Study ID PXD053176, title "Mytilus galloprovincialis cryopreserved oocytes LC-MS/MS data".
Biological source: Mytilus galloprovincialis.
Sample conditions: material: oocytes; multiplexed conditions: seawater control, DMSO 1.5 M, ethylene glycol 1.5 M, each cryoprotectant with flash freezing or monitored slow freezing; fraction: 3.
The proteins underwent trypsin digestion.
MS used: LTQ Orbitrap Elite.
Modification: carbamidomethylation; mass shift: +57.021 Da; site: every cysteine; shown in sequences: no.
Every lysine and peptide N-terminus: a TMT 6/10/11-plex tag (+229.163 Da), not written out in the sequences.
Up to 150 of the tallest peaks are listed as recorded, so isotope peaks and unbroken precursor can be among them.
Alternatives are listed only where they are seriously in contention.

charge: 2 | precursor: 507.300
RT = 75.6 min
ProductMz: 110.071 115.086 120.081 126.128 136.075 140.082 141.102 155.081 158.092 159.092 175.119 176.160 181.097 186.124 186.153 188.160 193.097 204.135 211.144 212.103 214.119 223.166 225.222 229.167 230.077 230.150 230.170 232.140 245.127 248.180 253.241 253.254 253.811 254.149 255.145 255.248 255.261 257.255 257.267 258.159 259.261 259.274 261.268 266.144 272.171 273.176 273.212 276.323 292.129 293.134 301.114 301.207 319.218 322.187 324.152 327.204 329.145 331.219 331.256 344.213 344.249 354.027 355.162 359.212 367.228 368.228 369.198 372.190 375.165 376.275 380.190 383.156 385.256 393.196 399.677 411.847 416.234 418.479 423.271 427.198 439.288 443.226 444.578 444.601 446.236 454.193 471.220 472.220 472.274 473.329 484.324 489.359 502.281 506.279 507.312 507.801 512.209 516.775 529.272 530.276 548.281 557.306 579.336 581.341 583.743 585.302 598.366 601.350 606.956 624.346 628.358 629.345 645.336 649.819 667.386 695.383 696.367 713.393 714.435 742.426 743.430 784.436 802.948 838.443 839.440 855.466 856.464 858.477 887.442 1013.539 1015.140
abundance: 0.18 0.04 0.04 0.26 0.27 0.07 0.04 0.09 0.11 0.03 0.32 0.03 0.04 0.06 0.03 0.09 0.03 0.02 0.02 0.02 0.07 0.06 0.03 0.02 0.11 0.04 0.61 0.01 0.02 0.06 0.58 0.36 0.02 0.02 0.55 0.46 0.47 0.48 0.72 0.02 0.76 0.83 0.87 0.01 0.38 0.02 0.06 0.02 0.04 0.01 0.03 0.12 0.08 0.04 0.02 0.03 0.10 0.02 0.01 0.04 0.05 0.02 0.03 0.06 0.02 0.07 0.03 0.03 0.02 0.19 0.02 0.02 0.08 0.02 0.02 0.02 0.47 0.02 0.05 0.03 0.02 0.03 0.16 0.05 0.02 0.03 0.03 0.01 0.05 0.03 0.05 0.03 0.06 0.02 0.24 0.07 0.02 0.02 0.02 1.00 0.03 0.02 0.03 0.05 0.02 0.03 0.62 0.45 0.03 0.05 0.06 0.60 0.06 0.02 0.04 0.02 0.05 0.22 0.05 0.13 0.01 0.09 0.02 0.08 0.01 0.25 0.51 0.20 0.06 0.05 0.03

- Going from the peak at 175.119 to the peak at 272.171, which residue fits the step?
  The difference is 97.052, which corresponds to proline (P), residue mass 97.053.

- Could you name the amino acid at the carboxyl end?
  Arginine, written R.

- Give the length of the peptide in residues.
  Peptide length = 7 residues.

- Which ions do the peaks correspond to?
  530.28 (b3), 598.37 (y5), 230.17 (whole tag), 629.35 (b4), 255.15 (y2-NH3), 416.23 (b2), 601.35 (a4), 272.17 (y2), 175.12 (y1), 126.13 (tag reporter), 713.39 (y6), 742.43 (b5), 301.21 (b1), 158.09 (y1-NH3), 329.15 (int(N[+0.9840]NV)), 385.26 (y3), 368.23 (y3-NH3), 502.28 (a3), 273.21 (a1), 581.34 (y5-NH3), 484.32 (y4), 714.44 (a5), 696.37 (y6-NH3), 327.20 (int(NVL)), 273.18 (y2 13C), 743.43 (b5 13C)

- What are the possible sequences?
  1. AN[+0.9840]NVLPR - confident

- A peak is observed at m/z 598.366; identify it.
  Ion: y5. m/z: 598.366. Corresponds to the last 5 residues (NVLPR), charge 1+.

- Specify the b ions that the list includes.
  b1, b2, b3, b4 and b5.